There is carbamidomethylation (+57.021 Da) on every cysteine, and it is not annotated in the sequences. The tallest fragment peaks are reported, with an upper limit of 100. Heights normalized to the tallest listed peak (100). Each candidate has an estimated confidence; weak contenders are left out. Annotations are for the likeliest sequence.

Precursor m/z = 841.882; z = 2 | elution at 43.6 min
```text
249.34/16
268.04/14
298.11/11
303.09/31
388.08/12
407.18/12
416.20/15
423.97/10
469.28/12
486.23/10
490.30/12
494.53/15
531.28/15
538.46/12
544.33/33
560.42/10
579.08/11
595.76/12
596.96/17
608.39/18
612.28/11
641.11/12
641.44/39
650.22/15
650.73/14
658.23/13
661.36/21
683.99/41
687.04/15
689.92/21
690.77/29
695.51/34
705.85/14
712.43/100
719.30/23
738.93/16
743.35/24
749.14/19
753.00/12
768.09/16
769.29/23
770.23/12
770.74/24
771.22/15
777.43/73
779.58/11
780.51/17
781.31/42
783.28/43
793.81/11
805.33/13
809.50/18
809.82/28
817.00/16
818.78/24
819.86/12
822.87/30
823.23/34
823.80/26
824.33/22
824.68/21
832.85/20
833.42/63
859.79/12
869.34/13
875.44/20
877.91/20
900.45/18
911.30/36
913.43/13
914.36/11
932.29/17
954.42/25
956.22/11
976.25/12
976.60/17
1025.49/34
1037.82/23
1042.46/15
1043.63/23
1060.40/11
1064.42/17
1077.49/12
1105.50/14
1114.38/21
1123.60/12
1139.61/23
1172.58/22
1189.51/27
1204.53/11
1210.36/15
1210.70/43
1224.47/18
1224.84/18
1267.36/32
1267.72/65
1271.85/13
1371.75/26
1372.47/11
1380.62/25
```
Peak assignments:
303.09 b3
407.18 y3
416.20 b4
544.33 b6
641.44 y5
658.23 b7
712.43 y6
783.28 y7
832.85 p-H2O^2+
900.45 b9
911.30 y8
954.42 b10-NH3
1025.49 y9
1042.46 b11
1139.61 y10
1172.58 b12-NH3
1189.51 b12
1210.70 y11
1267.72 y12
1380.62 y13
Putative peptide: AACIGANNQAAM[+15.9949]SLM[+15.9949]K
How sure: 99%
Chemical formula: C66H115N21O24S3 | Protein: Proteasome subunit alpha type (AB1Y20_010952, A0AB34IQR0) | Protein positions: 161-176 | Species: Prymnesium parvum | Observed mass: 1681.749 Da | Order not shown by the fragments: A1-C3, L14-K16

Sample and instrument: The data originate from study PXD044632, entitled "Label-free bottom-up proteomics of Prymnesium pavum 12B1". Sample species: Prymnesium parvum. Conditions of this sample: strain: 12B1; material: lyophilized cell pellet; extract: tryptic peptides (urea/SDS lysate). The enzyme used for digestion was trypsin. Mass spectrometer Orbitrap Fusion, fragmentation CID. Fragment m/z values are accurate only to about 0.5.